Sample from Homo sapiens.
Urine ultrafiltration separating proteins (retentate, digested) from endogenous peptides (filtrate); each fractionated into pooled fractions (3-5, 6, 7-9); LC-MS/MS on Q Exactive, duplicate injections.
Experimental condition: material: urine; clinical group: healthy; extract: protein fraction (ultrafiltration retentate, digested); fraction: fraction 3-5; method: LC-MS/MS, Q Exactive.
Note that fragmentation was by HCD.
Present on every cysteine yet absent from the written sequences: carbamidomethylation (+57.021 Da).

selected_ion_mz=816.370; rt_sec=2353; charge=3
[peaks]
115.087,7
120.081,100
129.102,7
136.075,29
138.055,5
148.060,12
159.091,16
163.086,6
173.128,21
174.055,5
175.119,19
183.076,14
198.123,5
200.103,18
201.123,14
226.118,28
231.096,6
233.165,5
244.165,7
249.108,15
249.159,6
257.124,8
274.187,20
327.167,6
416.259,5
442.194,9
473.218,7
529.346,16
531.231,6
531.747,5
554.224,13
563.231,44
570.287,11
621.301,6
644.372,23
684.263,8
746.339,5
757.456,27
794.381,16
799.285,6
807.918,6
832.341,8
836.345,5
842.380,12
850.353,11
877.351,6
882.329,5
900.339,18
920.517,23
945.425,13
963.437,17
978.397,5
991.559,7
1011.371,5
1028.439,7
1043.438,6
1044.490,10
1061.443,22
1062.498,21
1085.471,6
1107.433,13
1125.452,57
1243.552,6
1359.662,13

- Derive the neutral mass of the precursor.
  2446.088 Da, where the mass equals 3 times (m/z − 1.00728).

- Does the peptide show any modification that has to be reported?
  Yes, this peptide has oxidation on M19.

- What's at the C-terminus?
  Glutamate, E.

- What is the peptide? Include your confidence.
  AQGFTEDTIVFLPQTDKCM(+15.99)TE [fairly confident, 90%]

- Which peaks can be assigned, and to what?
  m/z 120.081: immonium F
m/z 148.060: y1
m/z 183.076: b2-NH3
m/z 198.123: internal PQ-CO
m/z 200.103: b2
m/z 226.118: internal PQ
m/z 231.096: y2-H2O
m/z 249.108: y2
m/z 257.124: b3
m/z 327.167: internal PQT
m/z 442.194: internal PQTD
m/z 531.231: y9-CH4SO++
m/z 554.224: y9-H2O++
m/z 563.231: y9++
m/z 570.287: internal PQTDK
m/z 684.263: y5
m/z 799.285: y6
m/z 832.341: b8-H2O
m/z 836.345: y7-CH4SO
m/z 850.353: b8
m/z 882.329: y7-H2O
m/z 900.339: y7
m/z 945.425: b9-H2O
m/z 963.437: b9
m/z 1011.371: y8-NH3
m/z 1044.490: b10-H2O
m/z 1062.498: b10
m/z 1107.433: y9-H2O
m/z 1125.452: y9

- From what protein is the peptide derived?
  Prostaglandin-H2 D-isomerase (PTGDS, P41222), residues 169 to 189.